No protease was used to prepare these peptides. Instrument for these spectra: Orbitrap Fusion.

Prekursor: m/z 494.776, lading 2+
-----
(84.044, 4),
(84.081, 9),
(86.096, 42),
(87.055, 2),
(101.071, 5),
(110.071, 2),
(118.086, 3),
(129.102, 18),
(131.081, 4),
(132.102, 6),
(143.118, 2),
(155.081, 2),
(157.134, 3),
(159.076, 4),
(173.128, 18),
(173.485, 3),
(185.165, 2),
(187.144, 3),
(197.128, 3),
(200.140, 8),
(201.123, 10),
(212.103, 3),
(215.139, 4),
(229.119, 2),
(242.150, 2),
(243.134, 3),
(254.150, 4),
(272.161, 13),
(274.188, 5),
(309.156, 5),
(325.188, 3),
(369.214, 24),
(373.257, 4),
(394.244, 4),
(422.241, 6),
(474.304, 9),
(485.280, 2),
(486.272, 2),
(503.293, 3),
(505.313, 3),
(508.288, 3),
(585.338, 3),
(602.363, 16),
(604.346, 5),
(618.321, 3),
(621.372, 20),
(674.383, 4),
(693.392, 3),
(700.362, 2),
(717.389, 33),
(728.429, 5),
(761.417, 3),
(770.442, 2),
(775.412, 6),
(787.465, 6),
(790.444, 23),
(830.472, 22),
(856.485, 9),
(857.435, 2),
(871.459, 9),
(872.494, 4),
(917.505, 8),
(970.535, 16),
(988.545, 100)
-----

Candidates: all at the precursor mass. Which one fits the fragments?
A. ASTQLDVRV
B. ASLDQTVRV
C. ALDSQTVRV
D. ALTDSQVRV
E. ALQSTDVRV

Chosen: B (ASLDQTVRV). The counts of b and y ions that match are 7 for A, 11 for B, 7 for C, 5 for D and 5 for E.

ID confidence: firm
Ion assignments: 84.044: imm. Q-17, 86.096: imm. L/I, 101.071: imm. Q, 118.086: y1, 131.081: a2, 159.076: b2, 254.150: b3-18, 272.161: b3, 274.188: y2, 373.257: y3, 474.304: y4, 485.280: int. QTVR, 585.338: y5-17, 602.363: y5, 700.362: y6-17, 717.389: y6, 830.472: y7, 871.459: b8, 917.505: y8, 988.545: precursor
Apparently also in the isolation window: KAPPNLPPGV/2 at m/z 495.29, with 200.140: b2, 369.214: y4, 394.244: b4, 508.288: b5, 621.372: b6, 693.392: y7, 790.444: y8, 872.494: b9